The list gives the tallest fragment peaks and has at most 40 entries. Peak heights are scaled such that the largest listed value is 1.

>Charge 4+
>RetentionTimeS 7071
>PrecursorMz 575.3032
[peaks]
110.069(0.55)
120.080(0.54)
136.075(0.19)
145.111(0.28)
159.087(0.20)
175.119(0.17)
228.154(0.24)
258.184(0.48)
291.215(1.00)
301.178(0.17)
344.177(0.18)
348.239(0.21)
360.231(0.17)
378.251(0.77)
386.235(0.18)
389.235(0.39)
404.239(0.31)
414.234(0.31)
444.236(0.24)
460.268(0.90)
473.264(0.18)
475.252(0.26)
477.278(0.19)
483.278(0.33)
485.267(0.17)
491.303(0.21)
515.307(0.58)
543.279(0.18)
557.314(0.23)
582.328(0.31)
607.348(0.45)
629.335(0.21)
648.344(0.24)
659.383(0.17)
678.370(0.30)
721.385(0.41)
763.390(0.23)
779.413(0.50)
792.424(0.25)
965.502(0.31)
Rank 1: (+144.10)-IMAFNAQSGGLVWTYHSK(+144.10) [99%]
Calculated mass: 2297.1870 Da
Backbone bonds with an ion: 11 of 17
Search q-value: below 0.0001
From protein: Dehydrogenase (DN052_14590, A0A2W1K125)
Species: Acidithiobacillus ferrooxidans
Observed mass: 2297.184 Da
Explained peaks: y1 at 291.215, y2 at 378.251, y3 at 515.307, y4 at 678.370, y5 at 779.413, y6 at 965.502, b2 at 389.235, b3 at 460.268, b4 at 607.348, b5 at 721.385, b6 at 792.424, y2-H2O at 360.231, imm(H) at 110.069, imm(F) at 120.080, imm(Y) at 136.075, tag ion at 145.111

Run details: Sample: Acidithiobacillus ferrooxidans ATCC 53993. Cells washed, sonicated; proteins precipitated, reduced (TCEP), alkylated (MMTS), trypsin-digested, iTRAQ 4-plex labelled (114 control, 115 adapted 100 mM CdSO4, 116 75 mM CdSO4 shock), pooled; nanoLC C18 250 min gradient, TripleTOF 5600 IDA. Sample details: strain: ATCC 53993; material: cells; itraq mix: control (114), adapted to 100 mM CdSO4 (115), 60 min shock in 75 mM CdSO4 (116). Protein digestion was performed with trypsin. Source instrument: TripleTOF 5600.